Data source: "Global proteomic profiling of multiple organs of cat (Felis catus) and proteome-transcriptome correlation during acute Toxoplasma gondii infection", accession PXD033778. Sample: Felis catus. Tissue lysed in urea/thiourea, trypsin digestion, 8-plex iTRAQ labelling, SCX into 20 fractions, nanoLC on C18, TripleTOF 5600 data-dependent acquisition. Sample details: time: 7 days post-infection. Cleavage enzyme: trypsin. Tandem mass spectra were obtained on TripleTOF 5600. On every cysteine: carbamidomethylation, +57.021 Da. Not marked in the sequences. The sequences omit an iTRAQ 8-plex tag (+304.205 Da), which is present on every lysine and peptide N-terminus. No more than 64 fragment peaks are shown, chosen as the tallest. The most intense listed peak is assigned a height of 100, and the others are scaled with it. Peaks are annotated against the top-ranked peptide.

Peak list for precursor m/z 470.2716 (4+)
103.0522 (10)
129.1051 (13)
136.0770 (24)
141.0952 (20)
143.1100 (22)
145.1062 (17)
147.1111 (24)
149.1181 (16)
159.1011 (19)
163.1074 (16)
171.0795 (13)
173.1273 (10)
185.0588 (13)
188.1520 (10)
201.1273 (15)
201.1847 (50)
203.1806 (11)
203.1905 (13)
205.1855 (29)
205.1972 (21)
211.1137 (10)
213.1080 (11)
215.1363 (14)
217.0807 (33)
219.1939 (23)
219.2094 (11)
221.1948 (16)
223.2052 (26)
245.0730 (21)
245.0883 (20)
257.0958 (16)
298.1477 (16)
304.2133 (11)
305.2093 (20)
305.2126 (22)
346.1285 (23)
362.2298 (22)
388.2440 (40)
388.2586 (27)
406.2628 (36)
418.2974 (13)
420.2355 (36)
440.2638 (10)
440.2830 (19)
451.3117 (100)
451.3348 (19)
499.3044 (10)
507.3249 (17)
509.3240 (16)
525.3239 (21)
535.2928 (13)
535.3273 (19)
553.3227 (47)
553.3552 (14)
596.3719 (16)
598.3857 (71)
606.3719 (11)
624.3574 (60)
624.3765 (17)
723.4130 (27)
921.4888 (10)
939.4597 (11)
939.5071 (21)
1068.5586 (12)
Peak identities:
y1 +K: 451.31
y2 +F: 598.39
b1 +T: 406.26
b2 +F: 553.32
b3 +A: 624.36
b6 +VTD: 939.51
b7 +E: 1068.56
b2-H2O: 535.33
b6-H2O: 921.49
a2: 525.32
a3: 596.37
cleaved tag: 305.21
Assignment: TFAVTDELVFK
P(correct): 0.99
Theoretical neutral mass: 1877.0760 Da
Explained intensity: 31%
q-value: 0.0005
Protein match: Coiled-coil domain-containing protein 22 (CCDC22, A0ABI7W8B4)
Protein positions: 535-545
Organism: Felis catus